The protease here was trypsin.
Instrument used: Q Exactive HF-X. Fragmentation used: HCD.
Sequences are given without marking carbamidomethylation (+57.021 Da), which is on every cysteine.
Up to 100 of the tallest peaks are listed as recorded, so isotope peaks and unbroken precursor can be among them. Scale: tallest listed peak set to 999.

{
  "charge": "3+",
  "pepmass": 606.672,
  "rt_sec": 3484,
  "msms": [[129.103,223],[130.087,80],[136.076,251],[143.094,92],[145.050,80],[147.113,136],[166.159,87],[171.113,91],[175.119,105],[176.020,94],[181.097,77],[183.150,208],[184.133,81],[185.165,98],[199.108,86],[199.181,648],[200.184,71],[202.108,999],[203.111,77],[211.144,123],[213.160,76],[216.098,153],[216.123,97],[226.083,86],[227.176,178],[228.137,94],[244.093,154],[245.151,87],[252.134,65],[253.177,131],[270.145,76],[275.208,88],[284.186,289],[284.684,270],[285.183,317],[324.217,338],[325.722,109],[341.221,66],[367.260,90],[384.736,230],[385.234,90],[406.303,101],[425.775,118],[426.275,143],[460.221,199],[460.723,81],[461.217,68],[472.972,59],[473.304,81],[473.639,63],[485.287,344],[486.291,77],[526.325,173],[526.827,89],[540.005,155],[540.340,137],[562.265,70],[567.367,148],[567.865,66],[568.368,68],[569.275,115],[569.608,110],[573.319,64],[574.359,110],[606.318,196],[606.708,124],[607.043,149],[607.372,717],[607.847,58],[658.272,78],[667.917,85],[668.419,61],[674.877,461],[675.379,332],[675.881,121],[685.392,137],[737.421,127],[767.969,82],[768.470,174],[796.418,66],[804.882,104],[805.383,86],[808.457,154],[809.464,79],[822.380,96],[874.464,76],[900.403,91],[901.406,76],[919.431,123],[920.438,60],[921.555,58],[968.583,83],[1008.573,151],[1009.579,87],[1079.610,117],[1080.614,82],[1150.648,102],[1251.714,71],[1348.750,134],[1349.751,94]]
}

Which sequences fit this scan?
IINEPTAASLAYGLEKK
ID confidence: 99%

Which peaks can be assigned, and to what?
a2 = 199.181; y13 2+ = 674.877; y13 2+ 13C = 675.379; imm. Y = 136.076; y1-H2O = 129.103; b2 = 227.176; y7 = 808.457; y9 = 1008.573; y1 = 147.113; y13 = 1348.750; y6 = 737.421; y13 2+ 13C2 = 675.881; y10 = 1079.610; y5 = 574.359; y11 = 1150.648; y13 13C = 1349.751; y2 = 275.208; y9 13C = 1009.579; y10 13C = 1080.614; y1-NH3 = 130.087; y7 13C = 809.464; internal PTA = 270.145; a2 13C = 200.184; b3 = 341.221; y15 2+ = 796.418; internal PTA-H2O = 252.134

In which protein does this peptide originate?
Chaperone protein DnaK (dnaK, D1J774), residues 172 to 188.

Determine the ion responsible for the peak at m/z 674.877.
That's y13 2+ at m/z 674.877, in other words the last 13 residues (PTAASLAYGLEKK), charge 2+.